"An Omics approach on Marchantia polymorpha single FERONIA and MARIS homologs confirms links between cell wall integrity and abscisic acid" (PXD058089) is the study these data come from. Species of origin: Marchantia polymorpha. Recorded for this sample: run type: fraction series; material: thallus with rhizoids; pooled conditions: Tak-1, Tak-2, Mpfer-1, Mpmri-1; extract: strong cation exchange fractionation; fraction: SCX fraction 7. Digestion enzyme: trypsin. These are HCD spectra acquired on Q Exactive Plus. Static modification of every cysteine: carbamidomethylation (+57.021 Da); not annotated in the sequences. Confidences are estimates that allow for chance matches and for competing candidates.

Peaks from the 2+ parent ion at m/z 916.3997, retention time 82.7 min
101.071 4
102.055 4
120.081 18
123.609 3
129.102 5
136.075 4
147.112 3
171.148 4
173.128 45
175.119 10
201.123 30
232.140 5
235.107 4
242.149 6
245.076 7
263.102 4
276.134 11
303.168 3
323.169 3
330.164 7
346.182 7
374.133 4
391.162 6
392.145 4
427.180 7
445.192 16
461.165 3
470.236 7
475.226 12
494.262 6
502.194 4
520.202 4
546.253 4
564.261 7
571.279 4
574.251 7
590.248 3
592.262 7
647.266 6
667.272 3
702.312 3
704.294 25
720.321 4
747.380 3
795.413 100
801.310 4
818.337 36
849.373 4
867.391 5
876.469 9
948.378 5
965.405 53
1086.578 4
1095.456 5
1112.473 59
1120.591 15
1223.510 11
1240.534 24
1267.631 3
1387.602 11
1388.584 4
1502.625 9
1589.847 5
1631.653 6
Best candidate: SIEDFQFFNGGDENGR - firm, 99%
Mods: none
Mass error: +2.2 ppm
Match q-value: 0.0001
Protein's organism: Marchantia polymorpha
Peaks accounted for: 175.119 y1 +R, 232.140 y2 +G, 346.182 y3 +N, 475.226 y4 +E, 590.248 y5 +D, 647.266 y6 +G, 704.294 y7 +G, 818.337 y8 +N, 965.405 y9 +F, 1112.473 y10 +F, 1240.534 y11 +Q, 1387.602 y12 +F, 1502.625 y13 +D, 1631.653 y14 +E, 201.123 b2 +SI, 330.164 b3 +E, 445.192 b4 +D, 592.262 b5 +F, 720.321 b6 +Q, 867.391 b7 +F, 801.310 y8-NH3, 948.378 y9-NH3, 1095.456 y10-NH3, 1223.510 y11-NH3, 427.180 b4-H2O, 574.251 b5-H2O, 702.312 b6-H2O, 849.373 b7-H2O, 173.128 a2, 235.107 DF-CO internal, 245.076 ED internal, 263.102 DF internal, 276.134 FQ internal, 374.133 EDF-H2O internal, 391.162 DFQ internal, 392.145 EDF internal, 520.202 EDFQ internal, 101.071 imm. Q, 102.055 imm. E, 120.081 imm. F